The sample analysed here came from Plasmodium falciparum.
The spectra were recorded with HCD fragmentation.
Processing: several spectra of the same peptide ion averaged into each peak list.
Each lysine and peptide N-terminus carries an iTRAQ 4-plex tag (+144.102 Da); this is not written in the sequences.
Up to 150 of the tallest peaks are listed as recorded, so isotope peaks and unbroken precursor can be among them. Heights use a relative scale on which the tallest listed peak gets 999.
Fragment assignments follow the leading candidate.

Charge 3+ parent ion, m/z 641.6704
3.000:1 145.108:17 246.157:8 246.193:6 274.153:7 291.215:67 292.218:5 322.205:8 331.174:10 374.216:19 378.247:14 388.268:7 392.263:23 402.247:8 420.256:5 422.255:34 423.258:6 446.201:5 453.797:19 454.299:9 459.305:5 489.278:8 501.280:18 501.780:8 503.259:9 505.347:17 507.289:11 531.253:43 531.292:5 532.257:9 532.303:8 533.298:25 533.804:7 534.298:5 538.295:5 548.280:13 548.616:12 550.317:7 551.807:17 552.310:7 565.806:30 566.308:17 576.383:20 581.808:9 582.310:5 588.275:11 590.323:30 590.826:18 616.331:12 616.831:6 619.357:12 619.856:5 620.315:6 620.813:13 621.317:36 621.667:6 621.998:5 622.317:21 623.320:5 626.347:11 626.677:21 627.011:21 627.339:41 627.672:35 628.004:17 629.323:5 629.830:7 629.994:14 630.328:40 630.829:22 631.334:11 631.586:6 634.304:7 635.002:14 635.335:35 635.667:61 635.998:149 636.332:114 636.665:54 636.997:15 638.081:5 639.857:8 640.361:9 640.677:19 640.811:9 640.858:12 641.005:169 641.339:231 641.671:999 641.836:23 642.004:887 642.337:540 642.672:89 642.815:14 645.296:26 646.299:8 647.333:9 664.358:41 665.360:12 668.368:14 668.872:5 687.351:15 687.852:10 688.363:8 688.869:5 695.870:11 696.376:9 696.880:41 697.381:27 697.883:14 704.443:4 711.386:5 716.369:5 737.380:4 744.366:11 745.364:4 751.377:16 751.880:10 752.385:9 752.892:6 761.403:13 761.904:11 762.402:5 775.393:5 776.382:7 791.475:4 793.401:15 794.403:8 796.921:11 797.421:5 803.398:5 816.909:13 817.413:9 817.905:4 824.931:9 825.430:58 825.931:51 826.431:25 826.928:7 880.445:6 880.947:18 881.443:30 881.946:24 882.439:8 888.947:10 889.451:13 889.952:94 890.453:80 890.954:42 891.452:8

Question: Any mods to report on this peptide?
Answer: No modification to report.

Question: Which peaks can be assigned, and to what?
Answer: 291.215 y1 +K, 422.255 y2 +M, 550.317 y3 +Q, 664.358 y4 +N, 793.401 y5 +E, 533.298 y6 2+ +K, 590.323 y7 2+ +N, 639.857 y8 2+ +V, 668.368 y9 2+ +G, 696.880 y10 2+ +G, 761.403 y11 2+ +E, 796.921 y12 2+ +A, 825.430 y13 2+ +G, 274.153 b1 +E, 331.174 b2 +G, 531.253 b4 +AE, 588.275 b5 +G, 645.296 b6 +G, 744.366 b7 +V, 565.806 b9 2+ +NK, 630.328 b10 2+ +E, 687.351 b11 2+ +N, 751.377 b12 2+ +Q, 532.303 y3-H2O, 647.333 y4-NH3, 775.393 y5-H2O, 776.382 y5-NH3, 581.808 y7-NH3 2+, 688.363 y10-NH3 2+, 621.317 b10-H2O 2+, 246.157 a1, 374.216 a3, 503.259 a4, 716.369 a7, 635.667 precursor-H2O 3+, 635.998 precursor-NH3 3+, 641.671 precursor 3+, 402.247 internal KE, 145.108 tag ion, 292.218 y1 isotope, 423.258 y2 isotope, 532.257 b4 isotope, 533.804 y6 2+ isotope, 534.298 y6 2+ 2nd isotope, 566.308 b9 2+ isotope, 582.310 y7-NH3 2+ isotope, 590.826 y7 2+ isotope, 630.829 b10 2+ isotope, 631.334 b10 2+ 2nd isotope, 636.332 precursor-NH3 3+ isotope, 636.665 precursor-NH3 3+ 2nd isotope, 636.997 precursor-NH3 3+ 3rd isotope, 640.361 y8 2+ isotope, 640.858 y8 2+ 2nd isotope, 642.004 precursor 3+ isotope, 642.337 precursor 3+ 2nd isotope, 642.672 precursor 3+ 3rd isotope, 646.299 b6 isotope, 665.360 y4 isotope, 668.872 y9 2+ isotope, 687.852 b11 2+ isotope, 688.869 y10-NH3 2+ isotope, 697.381 y10 2+ isotope, 697.883 y10 2+ 2nd isotope, 745.364 b7 isotope, 751.880 b12 2+ isotope, 752.385 b12 2+ 2nd isotope, 752.892 b12 2+ 3rd isotope, 761.904 y11 2+ isotope, 762.402 y11 2+ 2nd isotope, 794.403 y5 isotope, 797.421 y12 2+ isotope, 825.931 y13 2+ isotope, 826.431 y13 2+ 2nd isotope, 826.928 y13 2+ 3rd isotope

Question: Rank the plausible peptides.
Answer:
1) EGAEGGVNKENQMK (prob. 99%)